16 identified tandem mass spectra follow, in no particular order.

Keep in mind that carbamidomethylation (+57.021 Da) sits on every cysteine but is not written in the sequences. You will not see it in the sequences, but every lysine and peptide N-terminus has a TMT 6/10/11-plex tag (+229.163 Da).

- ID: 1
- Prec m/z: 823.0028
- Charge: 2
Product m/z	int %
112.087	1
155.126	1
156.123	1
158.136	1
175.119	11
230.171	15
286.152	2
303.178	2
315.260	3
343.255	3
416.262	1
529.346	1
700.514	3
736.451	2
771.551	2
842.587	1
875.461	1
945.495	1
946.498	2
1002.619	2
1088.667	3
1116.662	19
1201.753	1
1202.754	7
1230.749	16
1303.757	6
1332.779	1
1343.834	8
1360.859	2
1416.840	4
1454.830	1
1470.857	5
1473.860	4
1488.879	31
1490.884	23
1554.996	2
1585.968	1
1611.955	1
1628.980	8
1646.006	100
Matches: {"LKAACNLLQR": "99%"}
Molecular formula: C66[13C]8H131N19[15N]2O18S
Mass error: -0.0 ppm
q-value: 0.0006
Species: Homo sapiens
Annotation: imm R-NH3 = 112.087; y1 = 175.119; cleaved tag = 230.171; y2-NH3 = 286.152; y2 = 303.178; a1 = 315.260; b1 = 343.255; y3 = 416.262; y4 = 529.346; b2 = 700.514; b3 = 771.551; b4 = 842.587; y8 = 945.495; b5 = 1002.619; a6 = 1088.667; b6 = 1116.662

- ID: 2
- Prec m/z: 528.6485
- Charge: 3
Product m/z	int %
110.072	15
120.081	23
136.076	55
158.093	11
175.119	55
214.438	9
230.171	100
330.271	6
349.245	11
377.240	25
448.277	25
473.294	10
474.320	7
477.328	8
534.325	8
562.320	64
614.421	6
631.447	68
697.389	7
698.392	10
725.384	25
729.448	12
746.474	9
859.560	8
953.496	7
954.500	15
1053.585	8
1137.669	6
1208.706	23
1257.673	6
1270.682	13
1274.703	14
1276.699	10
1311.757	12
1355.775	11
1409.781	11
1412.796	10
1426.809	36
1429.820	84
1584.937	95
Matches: {"FANYIDKVR": "99%"}
Molecular formula: C68[13C]8H120N16[15N]2O18
Mass error: -0.0 ppm
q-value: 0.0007
Species: Homo sapiens
Annotation: imm F = 120.081; imm Y = 136.076; y1-NH3 = 158.093; y1 = 175.119; cleaved tag = 230.171; a1 = 349.245; b1 = 377.240; b2 = 448.277; internal-DK = 473.294; a3 = 534.325; b3 = 562.320; y3-NH3 = 614.421; y3 = 631.447; a4 = 697.389; b4 = 725.384; y4-NH3 = 729.448; y4 = 746.474; y5 = 859.560; b6 = 953.496

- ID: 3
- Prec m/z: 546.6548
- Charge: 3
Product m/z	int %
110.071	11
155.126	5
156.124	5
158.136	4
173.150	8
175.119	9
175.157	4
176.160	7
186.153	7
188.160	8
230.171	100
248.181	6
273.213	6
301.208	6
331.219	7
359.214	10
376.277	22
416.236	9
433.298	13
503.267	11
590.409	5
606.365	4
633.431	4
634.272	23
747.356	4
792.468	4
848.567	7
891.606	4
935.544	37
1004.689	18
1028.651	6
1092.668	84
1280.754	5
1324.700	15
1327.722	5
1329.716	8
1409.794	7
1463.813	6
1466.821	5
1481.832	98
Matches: {"ECDITKGK": "99%"}
Molecular formula: C62[13C]12H127N14[15N]3O21S
Mass error: -0.1 ppm
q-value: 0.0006
Species: Homo sapiens
Annotation: cleaved tag = 230.171; a1 = 331.219; b1 = 359.214; y1 = 376.277; y2 = 433.298; b3 = 634.272; b4 = 747.356; y4 = 891.606; y5 = 1004.689

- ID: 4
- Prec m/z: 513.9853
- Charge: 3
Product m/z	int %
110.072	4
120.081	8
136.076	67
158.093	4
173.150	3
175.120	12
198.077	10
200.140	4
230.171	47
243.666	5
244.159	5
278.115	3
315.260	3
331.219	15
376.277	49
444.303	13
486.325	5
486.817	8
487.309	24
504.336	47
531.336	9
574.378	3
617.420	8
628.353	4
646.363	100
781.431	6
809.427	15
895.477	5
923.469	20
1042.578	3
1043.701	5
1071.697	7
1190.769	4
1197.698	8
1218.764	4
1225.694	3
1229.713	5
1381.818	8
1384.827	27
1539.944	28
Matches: {"IGQSKVFFR": "85%", "another sequence or form": "15%"}
Molecular formula: C67[13C]8H120N16[15N]2O16
Mass error: +0.1 ppm
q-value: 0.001
Species: Homo sapiens
Annotation: imm F = 120.081; y1-NH3 = 158.093; y1 = 175.120; cleaved tag = 230.171; a1 = 315.260; b5++ = 486.817; a6 = 1043.701; b6 = 1071.697; a7 = 1190.769; y8 = 1197.698; b7 = 1218.764; p = 1539.944

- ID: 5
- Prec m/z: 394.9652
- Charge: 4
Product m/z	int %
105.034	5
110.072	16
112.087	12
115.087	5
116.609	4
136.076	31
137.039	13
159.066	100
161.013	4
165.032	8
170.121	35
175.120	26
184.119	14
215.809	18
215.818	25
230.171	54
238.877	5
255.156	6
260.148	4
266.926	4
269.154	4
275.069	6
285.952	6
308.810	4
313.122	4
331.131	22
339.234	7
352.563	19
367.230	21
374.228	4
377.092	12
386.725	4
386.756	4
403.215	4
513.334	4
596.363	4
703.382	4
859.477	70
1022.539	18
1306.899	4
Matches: {"HSTYSSVRPASR": "90%"}
Molecular formula: C64[13C]4H110N21[15N]O21
Mass error: -0.2 ppm
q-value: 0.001
Species: Homo sapiens
Annotation: imm H = 110.072; imm R-NH3 = 112.087; imm Y = 136.076; y1 = 175.120; b1++ = 184.119; cleaved tag = 230.171; b3-H2O++ = 269.154; a1 = 339.234; b1 = 367.230; y7++ = 386.725; y8 = 859.477; y9 = 1022.539

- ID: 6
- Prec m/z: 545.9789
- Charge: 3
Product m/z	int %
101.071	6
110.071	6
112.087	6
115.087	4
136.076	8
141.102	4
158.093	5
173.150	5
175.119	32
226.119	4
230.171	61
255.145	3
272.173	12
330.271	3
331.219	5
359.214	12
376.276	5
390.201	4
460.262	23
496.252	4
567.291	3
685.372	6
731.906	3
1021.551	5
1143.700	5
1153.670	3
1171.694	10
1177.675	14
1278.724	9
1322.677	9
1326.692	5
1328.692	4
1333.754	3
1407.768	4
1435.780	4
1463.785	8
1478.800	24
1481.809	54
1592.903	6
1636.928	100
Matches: {"ETPQQKYQR": "99%"}
Molecular formula: C66[13C]8H120N18[15N]2O21
Mass error: +0.2 ppm
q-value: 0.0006
Species: Homo sapiens
Annotation: imm Q = 101.071; imm R-NH3 = 112.087; imm Y = 136.076; y1-NH3 = 158.093; y1 = 175.119; cleaved tag = 230.171; a1 = 331.219; b1 = 359.214; b2 = 460.262; b4 = 685.372; b6-NH3 = 1153.670; b7 = 1333.754

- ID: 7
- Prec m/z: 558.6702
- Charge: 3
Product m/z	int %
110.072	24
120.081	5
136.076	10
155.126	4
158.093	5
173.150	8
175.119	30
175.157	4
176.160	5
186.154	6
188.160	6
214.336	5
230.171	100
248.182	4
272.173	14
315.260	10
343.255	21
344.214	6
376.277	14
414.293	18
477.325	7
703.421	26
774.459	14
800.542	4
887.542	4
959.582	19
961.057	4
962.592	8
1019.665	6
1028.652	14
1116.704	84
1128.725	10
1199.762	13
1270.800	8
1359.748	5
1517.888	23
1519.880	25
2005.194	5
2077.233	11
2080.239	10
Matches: {"NVKVEVAATER": "90%"}
Molecular formula: C67[13C]8H130N18[15N]2O22
Mass error: +0.6 ppm
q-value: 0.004
Species: Homo sapiens
Annotation: y1-NH3 = 158.093; y1 = 175.119; cleaved tag = 230.171; b1 = 344.214; b3 = 800.542; b5 = 1028.652

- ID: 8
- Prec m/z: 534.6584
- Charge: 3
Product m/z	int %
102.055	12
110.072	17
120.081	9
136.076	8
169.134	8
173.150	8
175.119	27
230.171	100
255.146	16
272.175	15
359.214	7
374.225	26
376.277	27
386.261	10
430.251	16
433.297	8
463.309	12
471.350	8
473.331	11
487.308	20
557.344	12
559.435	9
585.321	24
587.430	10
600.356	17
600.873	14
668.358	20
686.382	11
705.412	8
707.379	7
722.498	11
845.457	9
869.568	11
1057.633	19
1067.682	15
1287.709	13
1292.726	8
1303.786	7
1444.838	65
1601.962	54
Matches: {"KYFSGQGK": "90%"}
Molecular formula: C66[13C]12H123N14[15N]3O18
Mass error: -0.7 ppm
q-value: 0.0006
Species: Homo sapiens
Annotation: imm F = 120.081; imm Y = 136.076; cleaved tag = 230.171; y1 = 376.277; y2 = 433.297; a1 = 559.435; b1 = 587.430; y5 = 705.412; a2 = 722.498; a3 = 869.568; p = 1601.962

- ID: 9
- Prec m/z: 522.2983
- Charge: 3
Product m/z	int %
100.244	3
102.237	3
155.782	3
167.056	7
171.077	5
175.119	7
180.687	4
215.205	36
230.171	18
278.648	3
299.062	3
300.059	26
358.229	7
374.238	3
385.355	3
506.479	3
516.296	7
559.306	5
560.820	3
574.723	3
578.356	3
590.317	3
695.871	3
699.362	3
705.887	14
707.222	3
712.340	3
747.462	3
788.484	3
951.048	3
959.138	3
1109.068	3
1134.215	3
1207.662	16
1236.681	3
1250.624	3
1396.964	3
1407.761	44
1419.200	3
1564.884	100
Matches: {"QSGGASTASKGR": "90%"}
Molecular formula: C58[13C]8H115N19[15N]2O22
Mass error: -0.3 ppm
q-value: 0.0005
Species: Homo sapiens
Annotation: y1 = 175.119; cleaved tag = 230.171; b1 = 358.229; y5++ = 374.238; p-H2O+++ = 516.296; b4 = 559.306; y10++ = 560.820; b6-H2O = 699.362; y5 = 747.462; y11 = 1207.662; p = 1564.884

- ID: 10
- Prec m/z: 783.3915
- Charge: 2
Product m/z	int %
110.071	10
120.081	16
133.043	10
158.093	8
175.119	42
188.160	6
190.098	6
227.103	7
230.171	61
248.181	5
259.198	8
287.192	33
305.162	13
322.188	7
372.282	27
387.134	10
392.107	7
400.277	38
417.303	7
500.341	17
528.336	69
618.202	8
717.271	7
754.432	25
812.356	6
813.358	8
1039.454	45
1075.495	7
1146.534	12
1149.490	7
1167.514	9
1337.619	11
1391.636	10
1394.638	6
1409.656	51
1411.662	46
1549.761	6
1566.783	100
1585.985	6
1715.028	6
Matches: {"GLQPECCAVFR": "99%"}
Molecular formula: C64[13C]4H109N18[15N]O19S2
Mass error: -0.6 ppm
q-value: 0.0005
Species: Homo sapiens
Annotation: imm F = 120.081; imm C(cam) = 133.043; y1-NH3 = 158.093; y1 = 175.119; internal-PE = 227.103; cleaved tag = 230.171; a1 = 259.198; b1 = 287.192; y2-NH3 = 305.162; y2 = 322.188; a2 = 372.282; internal-PEC = 387.134; internal-CCA = 392.107; b2 = 400.277; a3 = 500.341; b3 = 528.336; internal-PECCA = 618.202; internal-PECCAV = 717.271; b5 = 754.432; y6 = 812.356; y9-NH3 = 1149.490

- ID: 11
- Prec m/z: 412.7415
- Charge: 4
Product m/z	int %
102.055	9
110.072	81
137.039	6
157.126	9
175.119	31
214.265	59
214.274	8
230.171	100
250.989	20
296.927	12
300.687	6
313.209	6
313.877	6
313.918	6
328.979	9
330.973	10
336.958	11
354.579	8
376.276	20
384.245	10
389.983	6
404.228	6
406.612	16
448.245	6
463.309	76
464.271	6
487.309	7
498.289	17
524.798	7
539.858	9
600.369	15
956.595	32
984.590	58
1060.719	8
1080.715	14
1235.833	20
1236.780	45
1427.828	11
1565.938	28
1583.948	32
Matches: {"M[Oxidation]ANEKHSK": "98%"}
Molecular formula: C62[13C]12H125N16[15N]3O20S
Mass error: -0.8 ppm
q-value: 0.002
Annotation: imm E = 102.055; imm H = 110.072; cleaved tag = 230.171; y3++ = 300.687; y1 = 376.276; b2-CH4SO = 384.245; b2 = 448.245; y2 = 463.309; b3-CH4SO = 498.289; b5++ = 524.798; y3 = 600.369; b5-CH4SO = 984.590

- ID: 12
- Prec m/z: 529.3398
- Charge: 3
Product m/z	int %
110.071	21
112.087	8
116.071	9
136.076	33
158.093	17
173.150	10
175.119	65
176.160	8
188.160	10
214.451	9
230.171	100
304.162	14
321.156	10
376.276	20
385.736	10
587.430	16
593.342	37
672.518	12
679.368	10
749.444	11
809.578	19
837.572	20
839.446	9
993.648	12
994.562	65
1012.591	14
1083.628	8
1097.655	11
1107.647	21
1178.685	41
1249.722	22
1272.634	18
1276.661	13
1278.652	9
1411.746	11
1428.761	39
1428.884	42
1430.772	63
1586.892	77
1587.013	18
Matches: {"KLHMELK": "90%"}
Molecular formula: C64[13C]12H131N14[15N]3O16S
Mass error: -1.2 ppm
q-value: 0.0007
Species: Homo sapiens
Annotation: imm H = 110.071; cleaved tag = 230.171; y1 = 376.276; b1 = 587.430; a2 = 672.518; y4 = 749.444; a3 = 809.578; b3 = 837.572; b5 = 1097.655

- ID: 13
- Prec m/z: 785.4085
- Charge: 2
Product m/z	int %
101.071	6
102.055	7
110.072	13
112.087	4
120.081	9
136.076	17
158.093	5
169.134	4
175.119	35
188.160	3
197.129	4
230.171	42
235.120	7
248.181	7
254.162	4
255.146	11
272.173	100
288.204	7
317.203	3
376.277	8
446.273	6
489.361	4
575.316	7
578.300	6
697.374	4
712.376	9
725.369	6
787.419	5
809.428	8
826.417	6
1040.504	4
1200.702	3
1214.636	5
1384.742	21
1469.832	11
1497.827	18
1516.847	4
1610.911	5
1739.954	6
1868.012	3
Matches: {"SSSSFTPFIDPR": "99%"}
Molecular formula: C68[13C]4H109N16[15N]O22
Mass error: -0.8 ppm
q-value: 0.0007
Species: Homo sapiens
Annotation: imm R-NH3 = 112.087; imm F = 120.081; y1-NH3 = 158.093; y1 = 175.119; cleaved tag = 230.171; y2-H2O = 254.162; y2-NH3 = 255.146; y2 = 272.173; b1 = 317.203; b4 = 578.300; a5 = 697.374; b5 = 725.369; b6 = 826.417

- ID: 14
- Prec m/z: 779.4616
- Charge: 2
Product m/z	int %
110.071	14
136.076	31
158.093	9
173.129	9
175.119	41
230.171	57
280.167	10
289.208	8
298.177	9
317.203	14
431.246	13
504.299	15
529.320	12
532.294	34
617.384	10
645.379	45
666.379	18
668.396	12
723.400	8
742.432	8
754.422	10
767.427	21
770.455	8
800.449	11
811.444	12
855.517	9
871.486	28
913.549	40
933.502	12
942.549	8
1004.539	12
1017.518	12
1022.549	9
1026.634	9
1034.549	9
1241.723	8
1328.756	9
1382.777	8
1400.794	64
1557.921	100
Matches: {"SNTLPISLQSIR": "99%"}
Molecular formula: C65[13C]4H121N18[15N]O21
Mass error: -0.2 ppm
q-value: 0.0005
Species: Homo sapiens
Annotation: y1-NH3 = 158.093; y1 = 175.119; cleaved tag = 230.171; internal-PIS-H2O = 280.167; a1 = 289.208; internal-PIS = 298.177; b1 = 317.203; b2 = 431.246; a3 = 504.299; b3 = 532.294; a4 = 617.384; b4 = 645.379; b5 = 742.432; p-H2O++ = 770.455; b6 = 855.517; y8 = 913.549; b7 = 942.549; y9 = 1026.634; y11 = 1241.723; p = 1557.921

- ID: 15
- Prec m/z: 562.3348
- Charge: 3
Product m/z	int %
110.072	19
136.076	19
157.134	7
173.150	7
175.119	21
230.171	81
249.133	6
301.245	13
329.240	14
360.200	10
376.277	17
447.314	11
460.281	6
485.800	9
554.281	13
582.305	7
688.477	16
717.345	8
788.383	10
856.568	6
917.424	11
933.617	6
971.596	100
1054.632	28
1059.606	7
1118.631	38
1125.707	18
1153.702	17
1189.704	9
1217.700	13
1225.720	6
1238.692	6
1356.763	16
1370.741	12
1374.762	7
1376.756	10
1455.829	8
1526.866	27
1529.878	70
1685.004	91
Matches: {"VMYEKEAK": "90%"}
Molecular formula: C68[13C]12H132N13[15N]3O20S
Mass error: -0.7 ppm
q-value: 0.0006
Species: Homo sapiens
Annotation: imm Y = 136.076; cleaved tag = 230.171; a1 = 301.245; b1 = 329.240; y1 = 376.277; y2 = 447.314; b2 = 460.281; y4 = 933.617; y6 = 1225.720; b6 = 1238.692; y7 = 1356.763; p = 1685.004

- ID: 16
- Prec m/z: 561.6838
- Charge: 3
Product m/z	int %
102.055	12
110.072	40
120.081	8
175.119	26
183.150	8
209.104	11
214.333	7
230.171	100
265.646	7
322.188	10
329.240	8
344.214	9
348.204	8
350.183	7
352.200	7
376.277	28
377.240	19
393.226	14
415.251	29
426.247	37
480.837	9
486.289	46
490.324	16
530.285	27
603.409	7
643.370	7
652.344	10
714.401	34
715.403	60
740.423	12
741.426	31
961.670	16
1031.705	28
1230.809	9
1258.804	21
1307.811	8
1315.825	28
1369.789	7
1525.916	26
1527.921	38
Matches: {"FLIKAPEGPPR": "99%"}
Molecular formula: C74[13C]8H133N17[15N]2O18
Mass error: +0.6 ppm
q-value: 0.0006
Annotation: imm E = 102.055; imm F = 120.081; y1 = 175.119; cleaved tag = 230.171; y3-NH3 = 352.200; b1 = 377.240; y4 = 426.247; b4++ = 480.837; b2 = 490.324; b3 = 603.409; y6 = 652.344; b5 = 1031.705

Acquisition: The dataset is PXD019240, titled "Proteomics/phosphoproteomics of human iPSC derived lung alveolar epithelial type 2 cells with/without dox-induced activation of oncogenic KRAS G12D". The sample material stems from Homo sapiens. Proteolysis was carried out with trypsin. Mass spectrometer: Q Exactive HF-X. The peak lists were processed by MaxQuant, which moves fragments of known charge to their 1+ m/z.